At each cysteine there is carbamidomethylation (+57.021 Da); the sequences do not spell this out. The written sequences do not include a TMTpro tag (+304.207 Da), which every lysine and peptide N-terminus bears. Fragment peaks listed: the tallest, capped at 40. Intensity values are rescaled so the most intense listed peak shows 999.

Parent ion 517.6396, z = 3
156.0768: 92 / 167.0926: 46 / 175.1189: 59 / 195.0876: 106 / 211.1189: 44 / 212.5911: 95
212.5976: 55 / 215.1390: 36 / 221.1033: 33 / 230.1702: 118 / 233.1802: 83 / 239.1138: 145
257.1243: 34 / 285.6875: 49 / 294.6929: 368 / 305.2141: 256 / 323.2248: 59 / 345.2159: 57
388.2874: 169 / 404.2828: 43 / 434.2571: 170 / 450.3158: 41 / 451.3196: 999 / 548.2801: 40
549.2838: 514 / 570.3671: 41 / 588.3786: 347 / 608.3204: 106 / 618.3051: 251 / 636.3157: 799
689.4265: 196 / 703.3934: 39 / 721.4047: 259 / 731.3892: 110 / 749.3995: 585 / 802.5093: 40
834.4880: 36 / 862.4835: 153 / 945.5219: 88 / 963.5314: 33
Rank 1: EDSLLTHK (99%)
Calculated mass: 1549.8961 Da; Share of listed intensity explained: 83%; Bonds covered: 7 of 7; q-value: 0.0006; Residues whose order the peaks leave open: none
Labelled peaks: 211.1189: internal-TH-CO; 215.1390: internal-LT; 221.1033: internal-TH-H2O; 239.1138: internal-TH; 294.6929: y2++; 305.2141: cleaved tag; 345.2159: y3++; 434.2571: b1; 451.3196: y1; 549.2838: b2; 570.3671: y2-H2O; 588.3786: y2; 608.3204: a3; 618.3051: b3-H2O; 636.3157: b3; 689.4265: y3; 721.4047: a4; 731.3892: b4-H2O; 749.3995: b4; 802.5093: y4; 834.4880: a5; 862.4835: b5; 945.5219: b6-H2O; 963.5314: b6

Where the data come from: Source species: Rattus norvegicus. Sample details: material: whole brain. Enzyme: trypsin. Recorded with HCD fragmentation (instrument: Orbitrap Fusion).